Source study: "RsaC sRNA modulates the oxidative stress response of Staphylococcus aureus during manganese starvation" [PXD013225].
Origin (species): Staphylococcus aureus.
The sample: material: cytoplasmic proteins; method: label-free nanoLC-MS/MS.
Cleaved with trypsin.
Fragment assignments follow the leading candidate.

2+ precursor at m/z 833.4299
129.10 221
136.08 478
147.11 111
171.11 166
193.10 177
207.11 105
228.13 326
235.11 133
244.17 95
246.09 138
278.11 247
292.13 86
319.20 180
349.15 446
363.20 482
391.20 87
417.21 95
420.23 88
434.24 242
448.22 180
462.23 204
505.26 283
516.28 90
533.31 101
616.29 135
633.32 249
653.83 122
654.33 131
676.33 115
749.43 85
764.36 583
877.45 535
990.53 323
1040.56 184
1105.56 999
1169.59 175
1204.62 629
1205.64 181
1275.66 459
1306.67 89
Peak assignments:
147.11	y1
319.20	y3
505.26	y5
633.32	y6
764.36	y7
877.45	y8
990.53	y9
1105.56	y10
1204.62	y11
1275.66	y12
171.11	b2
228.13	b3
391.20	b4
462.23	b5
676.33	b7
129.10	y1-H2O
616.29	y6-NH3
363.20	a4
434.24	a5
207.11	YA-CO internal
235.11	YA internal
278.11	GGY internal
292.13	GYA internal
349.15	GGYA internal
136.08	immonium Y
Peptide matches:
1) LGGYAVDLLMQGETAK: confident
Formula: C73H120N18O24S
Calculated mass: 1664.8444 Da
Taxon: Staphylococcus aureus
Residues the ladder does not order: L1-G2, G12-E13, T14-A15